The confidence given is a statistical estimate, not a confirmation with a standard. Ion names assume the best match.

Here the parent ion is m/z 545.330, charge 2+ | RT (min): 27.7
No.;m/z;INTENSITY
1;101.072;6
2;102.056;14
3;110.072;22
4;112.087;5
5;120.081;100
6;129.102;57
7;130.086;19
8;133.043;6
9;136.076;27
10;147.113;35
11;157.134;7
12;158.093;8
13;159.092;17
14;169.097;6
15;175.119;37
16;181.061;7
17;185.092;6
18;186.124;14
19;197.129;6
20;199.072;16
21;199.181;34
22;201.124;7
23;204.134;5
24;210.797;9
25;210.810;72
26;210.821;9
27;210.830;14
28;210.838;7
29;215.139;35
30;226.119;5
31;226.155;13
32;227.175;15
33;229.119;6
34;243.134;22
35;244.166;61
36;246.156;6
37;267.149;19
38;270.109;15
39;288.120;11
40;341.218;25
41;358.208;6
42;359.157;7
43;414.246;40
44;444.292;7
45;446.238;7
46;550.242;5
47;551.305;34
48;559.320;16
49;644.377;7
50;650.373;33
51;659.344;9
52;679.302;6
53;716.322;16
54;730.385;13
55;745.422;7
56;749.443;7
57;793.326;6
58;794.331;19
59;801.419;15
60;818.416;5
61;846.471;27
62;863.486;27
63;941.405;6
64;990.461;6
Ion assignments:
immonium H: 110.072
immonium R-NH3: 112.087
y1-NH3: 158.093
y1: 175.119
a2: 199.181
b2: 227.175
y2: 246.156
b3: 341.218
y4: 414.246
y5: 551.305
y6: 650.373
y7: 749.443
y8: 863.486
ID: LLNVVHPAAR
Chance of being right: 99%
Next best: nothing close
Chemical formula: C49H84N16O12
Calculated monoisotopic mass: 1088.6455 Da
Share of listed intensity explained: 26%
Backbone bonds with an ion: 7 of 9
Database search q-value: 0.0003
Measured neutral mass: 1088.645 Da

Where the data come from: organism=Macrostomum lignano. Experimental condition: strain: DV1; material: tail tissue; extract: deglycosylated. Peptides were generated by digestion with trypsin. Fragmentation: HCD; instrument: Q Exactive.